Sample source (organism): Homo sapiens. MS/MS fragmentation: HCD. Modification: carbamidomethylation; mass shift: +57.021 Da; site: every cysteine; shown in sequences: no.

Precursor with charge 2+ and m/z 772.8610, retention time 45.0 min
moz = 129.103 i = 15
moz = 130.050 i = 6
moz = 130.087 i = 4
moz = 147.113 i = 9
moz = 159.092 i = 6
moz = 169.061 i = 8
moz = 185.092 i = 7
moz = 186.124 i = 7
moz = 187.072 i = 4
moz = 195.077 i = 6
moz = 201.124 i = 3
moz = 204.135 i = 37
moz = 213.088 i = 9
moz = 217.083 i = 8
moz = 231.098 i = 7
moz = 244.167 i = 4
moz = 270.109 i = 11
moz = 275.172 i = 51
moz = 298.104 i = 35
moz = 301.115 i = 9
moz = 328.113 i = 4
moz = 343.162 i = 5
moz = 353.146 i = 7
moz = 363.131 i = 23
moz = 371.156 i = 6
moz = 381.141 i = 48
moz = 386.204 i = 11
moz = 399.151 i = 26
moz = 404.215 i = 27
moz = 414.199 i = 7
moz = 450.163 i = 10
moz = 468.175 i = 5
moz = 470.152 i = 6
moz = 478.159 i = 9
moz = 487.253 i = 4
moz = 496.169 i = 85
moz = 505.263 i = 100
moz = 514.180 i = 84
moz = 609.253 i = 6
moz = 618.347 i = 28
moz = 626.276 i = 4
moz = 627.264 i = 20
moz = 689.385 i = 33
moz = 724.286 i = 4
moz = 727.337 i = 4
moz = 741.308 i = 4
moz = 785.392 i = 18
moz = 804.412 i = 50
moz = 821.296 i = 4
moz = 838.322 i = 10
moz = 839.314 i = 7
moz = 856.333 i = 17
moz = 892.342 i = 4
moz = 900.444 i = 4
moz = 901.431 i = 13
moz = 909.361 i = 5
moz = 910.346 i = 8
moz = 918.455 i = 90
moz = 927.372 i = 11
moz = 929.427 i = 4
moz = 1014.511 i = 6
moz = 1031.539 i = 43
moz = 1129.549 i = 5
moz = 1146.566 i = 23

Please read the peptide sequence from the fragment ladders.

A neutral mass of 1543.707 Da follows from the precursor at m/z 772.8610 with charge 2+.

Here is the y series, read from the C-terminus and starting from water plus a proton (19.018):
y1 147.113: +128.095 = K
y2 204.135: +57.022 = G
y3 275.172: +71.037 = A
y4 404.215: +129.043 = E
y5 505.263: +101.048 = T
y6 618.347: +113.084 = L/I
y7 689.385: +71.038 = A
y8 804.412: +115.027 = D
y9 918.455: +114.043 = N
y10 1031.539: +113.084 = L/I
y11 1146.566: +115.027 = D
Subtracting the last y ion from MH+: 398.15 = a stretch of undetermined residues

Starting from a proton (1.007), the b series reads from the N-terminus:
b? 169.061: +168.054 = a stretch of undetermined residues
b? 298.104: +129.043 = E
b? 399.151: +101.047 = T
b? 514.180: +115.029 = D
b? 627.264: +113.084 = L/I
b? 741.308: +114.044 = N
b? 856.333: +115.025 = D
b? 927.372: +71.039 = A

Putting the steps together: [168.054 Da]ETDLNDALTEAGK. This is not a full sequence. L stands for leucine or isoleucine, which have the same mass.

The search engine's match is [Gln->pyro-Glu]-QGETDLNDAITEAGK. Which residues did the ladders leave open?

[Gln->pyro-Glu]-QG accounts for the 168.054 gap (calc. 168.053).
Whole peptide: calculated 1543.700 Da, measured 1543.707.

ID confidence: 99%
Peak labels: 505.263: y5, 918.455: y9, 496.169: b5-H2O, 514.180: b5, 275.172: y3, 804.412: y8, 381.141: b4-H2O, 1031.539: y10, 204.135: y2, 298.104: b3, 689.385: y7, 618.347: y6, 404.215: y4, 399.151: b4, 1146.566: y11, 627.264: b6, 856.333: b8, 129.103: y1-H2O, 901.431: y9-NH3, 927.372: b9, 270.109: a3, 386.204: y4-H2O, 838.322: b8-H2O, 301.115: NDA internal, 147.113: y1, 213.088: ET-H2O internal, 169.061: b2, 910.346: b9-NH3, 217.083: TD internal, 414.199: LNDA internal, 231.098: ET internal, 839.314: b8-NH3, 186.124: y2-H2O, 371.156: a4, 609.253: b6-H2O, 1014.511: y10-NH3, 343.162: DLN internal, 1129.549: y11-NH3, 909.361: b9-H2O, 900.444: y9-H2O, 487.253: y5-H2O, 187.072: GE internal, 724.286: b7-NH3, 741.308: b7, 130.087: y1-NH3